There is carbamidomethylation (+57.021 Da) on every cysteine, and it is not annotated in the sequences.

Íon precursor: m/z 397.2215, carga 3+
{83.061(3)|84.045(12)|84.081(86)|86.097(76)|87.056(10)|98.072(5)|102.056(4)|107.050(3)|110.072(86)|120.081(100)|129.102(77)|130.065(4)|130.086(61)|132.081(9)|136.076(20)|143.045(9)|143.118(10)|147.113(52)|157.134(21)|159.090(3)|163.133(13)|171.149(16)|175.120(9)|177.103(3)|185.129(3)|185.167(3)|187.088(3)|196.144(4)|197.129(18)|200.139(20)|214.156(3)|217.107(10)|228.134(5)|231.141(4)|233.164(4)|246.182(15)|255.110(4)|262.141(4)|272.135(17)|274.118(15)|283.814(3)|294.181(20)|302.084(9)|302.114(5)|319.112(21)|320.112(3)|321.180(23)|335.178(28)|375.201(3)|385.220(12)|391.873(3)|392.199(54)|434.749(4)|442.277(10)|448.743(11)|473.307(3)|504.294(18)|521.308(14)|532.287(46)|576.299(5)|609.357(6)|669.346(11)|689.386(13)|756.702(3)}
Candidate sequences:
  DRIFHNLFK, 0.99
Formula: C56H84N16O13
Calculated mass: 1188.6404 Da
Matched intensity: 72%
Bonds covered: 7 of 8
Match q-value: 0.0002
Explained peaks: 84.081 = immonium K-NH3, 86.097 = immonium L/I, 87.056 = immonium N, 110.072 = immonium H, 120.081 = immonium F, 129.102 = y_1-H2O, 130.086 = y_1-NH3, 147.113 = y_1, 200.139 = NL-CO internal, 228.134 = NL internal, 255.110 = b_2-NH3, 272.135 = b_2, 294.181 = y_2, 321.180 = y_5-NH3^2, 335.178 = b_5^2, 375.201 = NLF internal, 385.220 = b_3, 392.199 = b_6^2, 448.743 = b_7^2, 504.294 = a_4, 521.308 = y_4, 532.287 = b_4, 669.346 = b_5

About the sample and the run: Protein cleavage by trypsin.